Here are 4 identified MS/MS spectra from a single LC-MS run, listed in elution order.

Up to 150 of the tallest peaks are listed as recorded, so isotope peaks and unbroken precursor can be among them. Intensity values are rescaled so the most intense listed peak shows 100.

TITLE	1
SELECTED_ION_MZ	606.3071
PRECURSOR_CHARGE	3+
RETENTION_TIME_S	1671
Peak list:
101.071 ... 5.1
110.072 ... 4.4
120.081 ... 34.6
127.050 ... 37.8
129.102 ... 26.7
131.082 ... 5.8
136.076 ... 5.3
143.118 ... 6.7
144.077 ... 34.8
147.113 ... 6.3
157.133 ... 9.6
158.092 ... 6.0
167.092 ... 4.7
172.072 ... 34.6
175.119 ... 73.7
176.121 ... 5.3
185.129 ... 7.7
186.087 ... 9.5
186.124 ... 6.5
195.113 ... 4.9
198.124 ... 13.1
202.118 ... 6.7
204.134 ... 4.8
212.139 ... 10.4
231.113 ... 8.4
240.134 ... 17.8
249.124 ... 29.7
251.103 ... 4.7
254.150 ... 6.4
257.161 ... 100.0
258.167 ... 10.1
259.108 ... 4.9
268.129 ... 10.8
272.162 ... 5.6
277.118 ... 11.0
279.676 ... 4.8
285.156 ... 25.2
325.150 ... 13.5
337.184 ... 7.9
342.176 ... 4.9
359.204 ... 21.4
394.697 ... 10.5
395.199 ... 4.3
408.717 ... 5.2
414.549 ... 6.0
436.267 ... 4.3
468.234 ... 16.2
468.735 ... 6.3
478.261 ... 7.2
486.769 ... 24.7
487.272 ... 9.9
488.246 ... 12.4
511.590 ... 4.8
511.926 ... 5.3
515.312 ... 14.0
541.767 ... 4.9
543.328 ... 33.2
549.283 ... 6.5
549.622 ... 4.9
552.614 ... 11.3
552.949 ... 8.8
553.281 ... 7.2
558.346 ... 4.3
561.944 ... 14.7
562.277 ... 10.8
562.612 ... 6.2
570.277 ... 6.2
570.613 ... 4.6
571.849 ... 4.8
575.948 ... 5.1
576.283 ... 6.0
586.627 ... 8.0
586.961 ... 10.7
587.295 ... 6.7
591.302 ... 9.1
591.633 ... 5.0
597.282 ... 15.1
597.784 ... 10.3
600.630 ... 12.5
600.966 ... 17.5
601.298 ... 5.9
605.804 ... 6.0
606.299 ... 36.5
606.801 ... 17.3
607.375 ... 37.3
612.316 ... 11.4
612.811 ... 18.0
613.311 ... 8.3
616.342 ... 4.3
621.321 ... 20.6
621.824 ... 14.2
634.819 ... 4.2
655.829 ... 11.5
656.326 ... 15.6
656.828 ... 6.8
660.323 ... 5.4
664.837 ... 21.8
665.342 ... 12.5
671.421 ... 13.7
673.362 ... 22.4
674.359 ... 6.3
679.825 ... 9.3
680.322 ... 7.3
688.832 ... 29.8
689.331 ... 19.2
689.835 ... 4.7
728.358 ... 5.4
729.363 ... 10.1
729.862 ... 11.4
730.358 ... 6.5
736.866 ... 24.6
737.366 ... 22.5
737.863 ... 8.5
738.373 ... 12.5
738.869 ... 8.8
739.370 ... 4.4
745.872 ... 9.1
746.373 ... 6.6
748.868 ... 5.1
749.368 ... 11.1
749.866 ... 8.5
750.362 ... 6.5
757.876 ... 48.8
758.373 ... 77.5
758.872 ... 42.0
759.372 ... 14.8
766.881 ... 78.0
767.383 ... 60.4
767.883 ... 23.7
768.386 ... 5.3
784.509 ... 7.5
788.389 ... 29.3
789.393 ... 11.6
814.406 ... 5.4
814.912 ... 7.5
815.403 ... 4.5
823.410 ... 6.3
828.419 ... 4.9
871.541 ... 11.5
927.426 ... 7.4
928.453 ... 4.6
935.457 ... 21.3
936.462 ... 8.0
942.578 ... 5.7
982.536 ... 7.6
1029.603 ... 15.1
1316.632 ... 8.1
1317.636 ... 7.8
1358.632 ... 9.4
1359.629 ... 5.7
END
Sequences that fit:
1. [Carbamidomethyl]-NLGFSPGDREENIRR (0.85)
Peaks accounted for: imm. F 120.081 | a1 144.077 | y1-NH3 158.092 | b1 172.072 | y1 175.119 | y1+i 176.121 | a2 257.161 | a2+i 258.167 | b2-NH3 268.129 | y4(2+) 279.676 | b2 285.156 | b3-NH3 325.150 | b3 342.176 | y6(2+) 408.717 | y7-NH3(2+) 478.261 | y7(2+) 486.769 | y7(2+)+i 487.272 | y13(3+) 511.590 | y13(3+)+i 511.926 | y14(3+) 549.283 | y14(3+)+i 549.622 | y4 558.346 | b5 576.283 | parent-NH3(3+) 600.630 | parent-NH3(3+)+i 600.966 | parent-NH3(3+)+2i 601.298 | y10-H2O(2+) 612.316 | y10-NH3(2+) 612.811 | y10-NH3(2+)+i 613.311 | y10(2+) 621.321 | y10(2+)+i 621.824 | y11-H2O(2+) 655.829 | y11-NH3(2+) 656.326 | y11-NH3(2+)+i 656.828 | y11(2+) 664.837 | y11(2+)+i 665.342 | y12-H2O(2+) 729.363 | y12-NH3(2+) 729.862 | y12-NH3(2+)+i 730.358 | y13-H2O(2+) 757.876 | y13-NH3(2+) 758.373 | y13-NH3(2+)+i 758.872 | y13-NH3(2+)+2i 759.372 | y13(2+) 766.881 | y13(2+)+i 767.383 | y13(2+)+2i 767.883 | y13(2+)+3i 768.386 | y14-NH3(2+) 814.912

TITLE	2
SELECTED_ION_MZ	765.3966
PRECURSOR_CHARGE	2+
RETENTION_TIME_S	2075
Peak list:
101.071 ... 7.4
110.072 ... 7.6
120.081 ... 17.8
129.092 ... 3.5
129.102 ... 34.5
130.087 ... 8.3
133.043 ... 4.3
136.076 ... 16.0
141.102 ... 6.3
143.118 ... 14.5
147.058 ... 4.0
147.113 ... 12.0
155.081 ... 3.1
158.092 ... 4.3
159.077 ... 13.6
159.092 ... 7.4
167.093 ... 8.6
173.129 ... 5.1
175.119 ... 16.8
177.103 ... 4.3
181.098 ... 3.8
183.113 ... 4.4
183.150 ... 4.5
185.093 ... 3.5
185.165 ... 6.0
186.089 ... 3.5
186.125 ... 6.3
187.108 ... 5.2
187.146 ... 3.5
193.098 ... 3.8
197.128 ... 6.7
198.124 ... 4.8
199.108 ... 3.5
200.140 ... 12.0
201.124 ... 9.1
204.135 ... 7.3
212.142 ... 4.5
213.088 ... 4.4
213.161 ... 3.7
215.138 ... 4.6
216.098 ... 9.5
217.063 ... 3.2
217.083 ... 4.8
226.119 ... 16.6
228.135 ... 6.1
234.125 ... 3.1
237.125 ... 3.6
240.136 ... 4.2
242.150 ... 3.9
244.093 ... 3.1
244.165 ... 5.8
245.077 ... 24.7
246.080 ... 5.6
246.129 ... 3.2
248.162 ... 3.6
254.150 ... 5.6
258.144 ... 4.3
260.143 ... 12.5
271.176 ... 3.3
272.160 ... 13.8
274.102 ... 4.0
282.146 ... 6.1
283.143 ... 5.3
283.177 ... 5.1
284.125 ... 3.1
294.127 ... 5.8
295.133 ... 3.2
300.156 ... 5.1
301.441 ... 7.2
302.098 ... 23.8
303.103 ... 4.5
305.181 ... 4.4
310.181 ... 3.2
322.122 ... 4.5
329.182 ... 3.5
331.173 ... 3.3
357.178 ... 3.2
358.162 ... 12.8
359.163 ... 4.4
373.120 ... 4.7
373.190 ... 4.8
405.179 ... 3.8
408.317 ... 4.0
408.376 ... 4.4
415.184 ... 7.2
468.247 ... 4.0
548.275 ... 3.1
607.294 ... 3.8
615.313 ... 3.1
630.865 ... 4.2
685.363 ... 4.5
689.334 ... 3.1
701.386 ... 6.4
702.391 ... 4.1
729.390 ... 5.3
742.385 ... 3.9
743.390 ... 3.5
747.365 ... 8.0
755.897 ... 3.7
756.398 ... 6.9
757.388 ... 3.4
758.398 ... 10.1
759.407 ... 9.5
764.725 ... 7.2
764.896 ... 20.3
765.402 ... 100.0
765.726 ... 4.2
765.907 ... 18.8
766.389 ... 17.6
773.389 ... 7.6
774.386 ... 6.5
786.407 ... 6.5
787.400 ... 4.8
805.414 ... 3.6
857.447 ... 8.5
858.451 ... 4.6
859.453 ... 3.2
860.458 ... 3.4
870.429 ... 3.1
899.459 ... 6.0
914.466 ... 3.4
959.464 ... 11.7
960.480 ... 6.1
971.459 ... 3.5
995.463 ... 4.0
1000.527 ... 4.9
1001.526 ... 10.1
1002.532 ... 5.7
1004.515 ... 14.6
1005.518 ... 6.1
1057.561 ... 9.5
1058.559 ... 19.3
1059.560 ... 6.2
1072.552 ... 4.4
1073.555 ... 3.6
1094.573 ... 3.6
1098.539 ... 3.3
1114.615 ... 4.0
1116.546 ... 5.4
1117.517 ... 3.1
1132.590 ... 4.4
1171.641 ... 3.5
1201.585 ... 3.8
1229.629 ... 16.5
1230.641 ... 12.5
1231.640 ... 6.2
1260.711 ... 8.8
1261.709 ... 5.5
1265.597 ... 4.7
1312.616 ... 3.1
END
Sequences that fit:
1. KAQELWGFTYGTK at M+1 (0.98)
Peaks accounted for: imm. Q 101.071 | imm. F 120.081 | y1-H2O 129.102 | y1-NH3 130.087 | imm. Y 136.076 | y1 147.113 | imm. W 159.092 | b2-NH3 183.113 | b2 200.140 | y2 248.162 | y3 305.181 | y4 468.247 | parent-H2O(2+) 755.897 | b6 756.398 | parent(2+) 764.896 | parent(2+)+i 765.402 | parent(2+)+2i 765.907 | y7 773.389 | y7+i 774.386 | y8 959.464 | b8 960.480 | y9 1072.552 | y9+i 1073.555 | y10 1201.585 | y11-NH3 1312.616

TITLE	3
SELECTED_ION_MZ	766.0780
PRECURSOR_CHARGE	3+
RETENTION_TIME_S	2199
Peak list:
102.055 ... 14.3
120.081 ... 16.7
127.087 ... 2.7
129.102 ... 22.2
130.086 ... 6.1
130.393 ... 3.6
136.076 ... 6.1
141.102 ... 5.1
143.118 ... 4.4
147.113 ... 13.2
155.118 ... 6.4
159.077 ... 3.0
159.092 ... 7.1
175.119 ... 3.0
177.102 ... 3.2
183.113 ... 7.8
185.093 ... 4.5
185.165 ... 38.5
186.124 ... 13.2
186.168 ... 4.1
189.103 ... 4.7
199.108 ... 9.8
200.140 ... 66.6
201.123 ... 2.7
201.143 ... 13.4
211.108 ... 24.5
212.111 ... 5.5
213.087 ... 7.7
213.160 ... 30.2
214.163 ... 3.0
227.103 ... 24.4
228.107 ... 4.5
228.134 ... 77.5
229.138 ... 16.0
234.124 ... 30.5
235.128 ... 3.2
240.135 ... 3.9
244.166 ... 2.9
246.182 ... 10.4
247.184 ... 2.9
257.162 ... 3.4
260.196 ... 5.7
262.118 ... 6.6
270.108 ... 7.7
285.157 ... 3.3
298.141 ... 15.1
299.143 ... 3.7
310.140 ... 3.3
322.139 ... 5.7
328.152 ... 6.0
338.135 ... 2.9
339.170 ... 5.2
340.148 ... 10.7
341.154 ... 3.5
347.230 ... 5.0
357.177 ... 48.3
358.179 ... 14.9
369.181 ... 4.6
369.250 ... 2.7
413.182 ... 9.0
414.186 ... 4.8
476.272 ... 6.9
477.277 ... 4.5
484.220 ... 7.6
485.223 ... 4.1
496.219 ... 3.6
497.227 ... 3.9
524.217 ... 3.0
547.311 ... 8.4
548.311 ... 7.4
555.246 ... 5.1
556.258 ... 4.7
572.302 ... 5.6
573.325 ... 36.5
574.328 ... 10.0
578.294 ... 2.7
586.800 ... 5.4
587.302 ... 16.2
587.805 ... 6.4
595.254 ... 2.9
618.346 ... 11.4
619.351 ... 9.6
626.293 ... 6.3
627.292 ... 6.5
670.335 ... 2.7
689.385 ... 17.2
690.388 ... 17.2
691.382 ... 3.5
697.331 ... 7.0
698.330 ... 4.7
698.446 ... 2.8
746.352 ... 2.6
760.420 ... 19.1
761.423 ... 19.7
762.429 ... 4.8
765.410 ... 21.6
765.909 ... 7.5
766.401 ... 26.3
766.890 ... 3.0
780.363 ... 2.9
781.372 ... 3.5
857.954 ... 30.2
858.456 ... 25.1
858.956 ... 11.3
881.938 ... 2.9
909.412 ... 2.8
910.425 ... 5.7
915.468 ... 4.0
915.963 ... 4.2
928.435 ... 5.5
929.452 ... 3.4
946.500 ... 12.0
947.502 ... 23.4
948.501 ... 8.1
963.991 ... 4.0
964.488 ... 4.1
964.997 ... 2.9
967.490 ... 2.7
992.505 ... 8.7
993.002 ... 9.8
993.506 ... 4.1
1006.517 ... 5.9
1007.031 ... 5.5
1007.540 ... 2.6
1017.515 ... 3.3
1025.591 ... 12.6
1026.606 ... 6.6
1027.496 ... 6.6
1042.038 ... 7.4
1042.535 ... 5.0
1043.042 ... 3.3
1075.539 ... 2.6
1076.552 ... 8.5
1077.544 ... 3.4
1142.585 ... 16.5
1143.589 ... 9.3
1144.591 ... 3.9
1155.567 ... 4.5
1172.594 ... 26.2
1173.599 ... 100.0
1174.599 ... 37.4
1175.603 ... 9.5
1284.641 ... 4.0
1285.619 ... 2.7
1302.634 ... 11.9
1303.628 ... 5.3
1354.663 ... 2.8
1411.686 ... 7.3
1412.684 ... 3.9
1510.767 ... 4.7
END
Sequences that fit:
1. VIVGPDPSLVYRPDVDPETVK at M+1 (0.99)
Peaks accounted for: imm. E 102.055 | y1-H2O 129.102 | y1-NH3 130.086 | imm. Y 136.076 | y1 147.113 | a2 185.165 | a2+i 186.168 | b2 213.160 | b2+i 214.163 | y2 246.182 | y2+i 247.184 | y3 347.230 | b4 369.250 | y4 476.272 | y4+i 477.277 | y5 573.325 | y5+i 574.328 | y6-H2O 670.335 | y15(2+) 857.954 | y15(2+)+i 858.456 | y15(2+)+2i 858.956 | y16(2+) 915.468 | y16(2+)+i 915.963 | y17(2+) 963.991 | y17(2+)+i 964.488 | y17(2+)+2i 964.997 | y18(2+) 992.505 | y18(2+)+i 993.002 | y18(2+)+2i 993.506 | y19(2+) 1042.038 | y19(2+)+i 1042.535 | y19(2+)+2i 1043.042

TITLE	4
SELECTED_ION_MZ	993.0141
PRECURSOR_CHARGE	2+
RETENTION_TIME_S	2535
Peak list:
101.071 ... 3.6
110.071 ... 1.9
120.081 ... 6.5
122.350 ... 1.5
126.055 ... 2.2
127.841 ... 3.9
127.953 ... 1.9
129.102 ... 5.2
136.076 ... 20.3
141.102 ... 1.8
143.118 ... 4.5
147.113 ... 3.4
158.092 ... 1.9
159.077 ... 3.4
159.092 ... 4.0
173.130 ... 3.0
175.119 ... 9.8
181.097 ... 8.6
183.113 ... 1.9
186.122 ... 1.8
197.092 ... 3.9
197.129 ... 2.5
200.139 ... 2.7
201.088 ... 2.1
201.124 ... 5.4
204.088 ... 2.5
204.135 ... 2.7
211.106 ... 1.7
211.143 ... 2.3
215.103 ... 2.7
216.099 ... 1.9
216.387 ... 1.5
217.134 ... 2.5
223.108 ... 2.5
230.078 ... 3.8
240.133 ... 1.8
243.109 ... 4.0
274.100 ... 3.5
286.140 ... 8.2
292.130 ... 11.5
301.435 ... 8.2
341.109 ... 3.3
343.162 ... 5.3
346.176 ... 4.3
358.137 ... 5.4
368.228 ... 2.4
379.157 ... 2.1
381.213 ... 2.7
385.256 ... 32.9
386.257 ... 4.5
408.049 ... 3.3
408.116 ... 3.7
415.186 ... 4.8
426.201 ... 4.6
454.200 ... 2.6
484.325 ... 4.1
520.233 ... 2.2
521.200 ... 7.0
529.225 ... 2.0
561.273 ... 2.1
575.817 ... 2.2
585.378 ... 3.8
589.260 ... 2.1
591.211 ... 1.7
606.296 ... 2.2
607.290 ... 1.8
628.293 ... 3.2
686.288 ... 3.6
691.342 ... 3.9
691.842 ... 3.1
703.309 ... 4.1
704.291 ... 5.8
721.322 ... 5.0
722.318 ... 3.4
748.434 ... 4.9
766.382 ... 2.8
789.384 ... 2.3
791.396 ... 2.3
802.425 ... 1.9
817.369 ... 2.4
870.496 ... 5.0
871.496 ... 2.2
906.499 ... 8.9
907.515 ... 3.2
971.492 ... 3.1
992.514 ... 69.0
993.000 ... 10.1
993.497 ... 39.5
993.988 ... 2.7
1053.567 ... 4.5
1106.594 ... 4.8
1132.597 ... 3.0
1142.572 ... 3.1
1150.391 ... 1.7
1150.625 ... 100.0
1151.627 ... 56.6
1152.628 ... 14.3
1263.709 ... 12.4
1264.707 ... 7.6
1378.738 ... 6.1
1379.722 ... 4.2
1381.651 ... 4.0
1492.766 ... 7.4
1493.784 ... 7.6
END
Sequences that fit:
1. LSYQNDLPFGTYTVPIR at M+1 (0.99)
Peaks accounted for: imm. Q 101.071 | imm. F 120.081 | imm. Y 136.076 | y1-NH3 158.092 | int. GT 159.077 | a2 173.130 | y1 175.119 | b2-H2O 183.113 | int. VP 197.129 | b2 201.124 | int. LP 211.143 | int. ND 230.078 | int. QN 243.109 | int. YQ 292.130 | int. NDL 343.162 | b3-H2O 346.176 | int. QND 358.137 | y3-NH3 368.228 | y3 385.256 | y3+i 386.257 | y4 484.325 | int. YQND 521.200 | y10(2+) 575.817 | y5 585.378 | b5-NH3 589.260 | b6-H2O 703.309 | b6-NH3 704.291 | b6 721.322 | b6+i 722.318 | y6 748.434 | b7-NH3 817.369 | y8 906.499 | parent(2+) 992.514 | y9 1053.567 | y10 1150.625 | y10+i 1151.627 | y10+2i 1152.628 | y11 1263.709 | y11+i 1264.707 | y12 1378.738 | b12-H2O 1381.651 | y13 1492.766

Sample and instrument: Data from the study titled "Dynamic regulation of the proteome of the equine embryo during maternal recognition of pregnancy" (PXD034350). Taxonomy: Equus caballus. The study examines how the proteome and transcriptome of the equine embryo change during maternal recognition of pregnancy. Embryos were collected by uterine flushing from mares on days 10 to 13 after ovulation, and proteins were compared mainly between small (≤5 mm) and large (≥7 mm) embryos. Sample details: material: embryo (conceptus). Proteolysis: trypsin. Spectra were acquired by HCD fragmentation; the instrument was Q Exactive HF.